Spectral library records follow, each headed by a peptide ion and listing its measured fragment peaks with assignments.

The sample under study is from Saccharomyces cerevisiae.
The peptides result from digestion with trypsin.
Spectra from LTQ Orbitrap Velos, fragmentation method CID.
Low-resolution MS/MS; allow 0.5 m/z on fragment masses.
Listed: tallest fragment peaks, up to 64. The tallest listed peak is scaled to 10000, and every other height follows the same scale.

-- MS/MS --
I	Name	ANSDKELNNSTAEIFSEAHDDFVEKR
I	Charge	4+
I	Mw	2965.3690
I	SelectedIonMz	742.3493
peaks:
mz=303.29 int=627 <y2+> / mz=484.55 int=556 / mz=485.28 int=674 / mz=497.27 int=559 / mz=519.64 int=588 / mz=523.57 int=892 <y8++>
mz=528.50 int=1057 / mz=537.49 int=976 <b10++> / mz=556.47 int=548 / mz=558.94 int=1032 <y9++> / mz=561.61 int=632 / mz=570.01 int=1250
mz=571.06 int=746 / mz=579.13 int=844 / mz=592.48 int=590 / mz=596.40 int=984 / mz=614.48 int=1970 / mz=615.38 int=573
mz=623.30 int=815 <b12++ or y10++> / mz=649.12 int=793 / mz=649.90 int=609 / mz=661.13 int=649 / mz=666.80 int=1901 <y11++> / mz=667.58 int=1771
mz=669.68 int=626 / mz=670.52 int=767 / mz=678.56 int=590 / mz=679.41 int=546 / mz=687.37 int=603 / mz=688.33 int=714
mz=697.78 int=602 / mz=706.95 int=629 / mz=712.31 int=618 / mz=714.23 int=549 / mz=758.33 int=741 <b7+> / mz=793.56 int=718 <y6+>
mz=797.18 int=5381 <y13++> / mz=798.04 int=1479 / mz=801.15 int=615 / mz=852.79 int=1156 / mz=853.64 int=630 / mz=861.61 int=7002 <y14++ or b16++>
mz=862.57 int=3135 / mz=872.52 int=986 <b8+> / mz=893.53 int=659 / mz=897.15 int=10000 <y15++> / mz=898.00 int=3635 / mz=899.12 int=1704
mz=899.98 int=649 / mz=908.53 int=577 <y7+> / mz=910.26 int=605 / mz=916.07 int=1809 / mz=922.18 int=2311 / mz=922.93 int=943
mz=928.12 int=6836 <y24+++> / mz=928.93 int=1653 / mz=938.68 int=651 / mz=947.73 int=8242 <y16++> / mz=948.58 int=3381 / mz=964.68 int=765
mz=965.73 int=677 / mz=991.26 int=2935 <y17++> / mz=1048.13 int=742 <y18++> / mz=1049.25 int=771
Est. probability: 99%

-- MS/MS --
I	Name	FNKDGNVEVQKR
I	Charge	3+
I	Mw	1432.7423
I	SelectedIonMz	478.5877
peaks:
mz=374.25 int=2091 / mz=378.29 int=1571 / mz=398.58 int=1604 / mz=411.16 int=2172 / mz=412.15 int=2032 / mz=413.32 int=1675
mz=416.48 int=2013 / mz=418.21 int=2319 / mz=420.45 int=1638 / mz=421.45 int=1917 / mz=423.90 int=3037 / mz=426.79 int=1814
mz=428.55 int=2039 / mz=429.73 int=4956 / mz=431.29 int=3733 <y3+> / mz=432.30 int=1807 / mz=433.31 int=4727 / mz=434.33 int=2410
mz=435.41 int=2607 / mz=436.48 int=2377 / mz=437.49 int=2917 / mz=438.26 int=1718 / mz=439.26 int=3213 / mz=440.03 int=3628
mz=440.88 int=1652 / mz=441.83 int=2827 / mz=442.77 int=6392 / mz=443.96 int=2573 / mz=444.68 int=1759 / mz=445.45 int=3535
mz=447.11 int=4363 / mz=447.93 int=3845 / mz=449.22 int=2756 / mz=450.38 int=3406 / mz=451.08 int=2427 / mz=451.70 int=2920
mz=452.48 int=2903 / mz=453.50 int=1809 / mz=506.14 int=1753 / mz=508.46 int=1583 / mz=522.99 int=5493 <y9++> / mz=530.45 int=4309 <y4+>
mz=531.52 int=1664 <y4+ M+1> / mz=551.90 int=5479 / mz=553.10 int=1628 / mz=559.06 int=1781 / mz=562.15 int=1653 / mz=566.14 int=1899
mz=569.90 int=5986 / mz=571.03 int=1869 / mz=578.21 int=4187 / mz=578.99 int=1597 / mz=587.02 int=9155 <y10++> / mz=591.04 int=2269
mz=599.49 int=2612 / mz=616.59 int=1906 / mz=624.58 int=1843 / mz=634.18 int=1595 / mz=635.11 int=2433 / mz=642.66 int=2291
mz=643.70 int=3608 / mz=649.50 int=2415 / mz=651.94 int=10000 / mz=659.50 int=4019 <y5+>
Est. probability: 99%